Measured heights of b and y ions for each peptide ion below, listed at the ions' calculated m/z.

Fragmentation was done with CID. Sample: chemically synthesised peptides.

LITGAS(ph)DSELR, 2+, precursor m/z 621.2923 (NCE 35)
175.119 2 y(1)
227.175 14 b(2)
288.203 9 y(2)
328.223 7 b(3)
385.245 3 b(4)
417.246 3 y(3)
456.282 5 b(5)
457.684 3 y(8)++
504.278 7 y(4)
508.208 100 y(9)++
564.750 10 y(10)++
738.307 3 b(7)
786.303 9 y(6)
857.340 4 y(7)
914.362 13 y(8)
954.382 2 b(9)
1015.409 38 y(9)
1067.466 2 b(10)

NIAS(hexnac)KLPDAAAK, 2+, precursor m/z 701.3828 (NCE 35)
218.150 4 y(2)
228.134 24 b(2)
289.187 2 y(3)
299.171 23 b(3)
360.224 100 y(4)
407.245 2 y(8)++
415.735 2 b(6)++
464.261 2 b(7)++
475.251 2 y(5)
552.301 5 y(9)++
557.293 2 b(9)++
572.304 97 y(6)
587.819 24 y(10)++
589.283 2 b(4)
592.812 5 b(10)++
628.330 15 b(11)++
644.361 7 y(11)++
685.388 79 y(7)
813.483 28 y(8)
830.462 27 b(6)
1042.542 56 b(8)
1103.594 21 y(9)
1174.631 23 y(10)
1184.616 1 b(10)
1255.653 4 b(11)

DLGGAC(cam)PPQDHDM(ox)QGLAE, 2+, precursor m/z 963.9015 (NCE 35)
343.161 2 b(4)
389.203 3 y(4)
414.198 11 b(5)
517.262 5 y(5)
574.229 35 b(6)
664.297 3 y(6)
671.282 3 b(7)
677.291 11 y(12)++
705.774 2 b(13)++
757.306 15 y(13)++
768.334 1 b(8)
769.804 3 b(14)++
779.324 1 y(7)
792.825 5 y(14)++
798.314 19 b(15)++
821.335 7 y(15)++
849.846 51 y(16)++
854.856 71 b(16)++
890.375 93 b(17)++
896.393 5 b(9)
906.388 4 y(17)++
916.383 6 y(8)
1011.420 2 b(10)
1031.410 4 y(9)
1148.479 2 b(11)
1256.521 6 y(11)
1263.506 4 b(12)
1353.574 100 y(12)
1410.541 7 b(13)
1513.605 9 y(13)
1538.600 6 b(14)
1595.621 2 b(15)

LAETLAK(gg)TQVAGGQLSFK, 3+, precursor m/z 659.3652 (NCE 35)
294.181 5 y(2)
314.171 8 b(3)
368.703 3 y(7)++
381.213 9 y(3)
404.222 3 y(8)++
415.219 12 b(4)
421.243 1 b(7)++
453.756 10 y(9)++
471.766 10 b(8)++
494.297 6 y(4)
517.785 18 y(10)++
528.303 40 b(5)
535.796 26 b(9)++
568.309 30 y(11)++
585.330 48 b(10)++
599.340 33 b(6)
620.848 48 b(11)++
622.356 7 y(5)
649.359 9 b(12)++
677.870 2 b(13)++
679.377 16 y(6)
689.378 39 y(12)++
724.896 85 y(13)++
736.399 100 y(7)
741.899 6 b(14)++
781.438 23 y(14)++
798.441 10 b(15)++
807.436 81 y(8)
831.962 35 y(15)++
841.478 24 b(7)
896.484 38 y(16)++
906.504 33 y(9)
915.491 6 b(17)++
932.002 10 y(17)++
942.525 6 b(8)
1034.563 3 y(10)
1070.584 6 b(9)
1135.611 1 y(11)
1169.652 3 b(10)

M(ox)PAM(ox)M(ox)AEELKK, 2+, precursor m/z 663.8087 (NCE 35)
388.292 29 y(3)
517.334 29 y(4)
541.765 100 y(9)++
590.756 57 b(10)++
610.203 57 b(5)
646.377 71 y(5)
717.414 14 y(6)
864.450 14 y(7)
939.326 29 b(8)
1011.485 43 y(8)
1052.410 43 b(9)
1082.522 14 y(9)
1180.505 29 b(10)

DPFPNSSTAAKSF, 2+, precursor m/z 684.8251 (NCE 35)
213.087 3 b(2)
253.118 7 y(2)
360.155 26 b(3)
381.213 11 y(3)
452.250 8 y(4)
457.208 3 b(4)
505.251 22 y(10)++
523.287 5 y(5)
558.770 2 b(11)++
571.251 7 b(5)
578.785 97 y(11)++
602.286 23 b(12)++
624.335 15 y(6)
627.312 14 y(12)++
658.283 7 b(6)
711.367 6 y(7)
745.315 2 b(7)
798.399 7 y(8)
846.363 3 b(8)
912.442 7 y(9)
917.400 10 b(9)
988.437 28 b(10)
1009.495 100 y(10)
1116.532 15 b(11)
1156.563 7 y(11)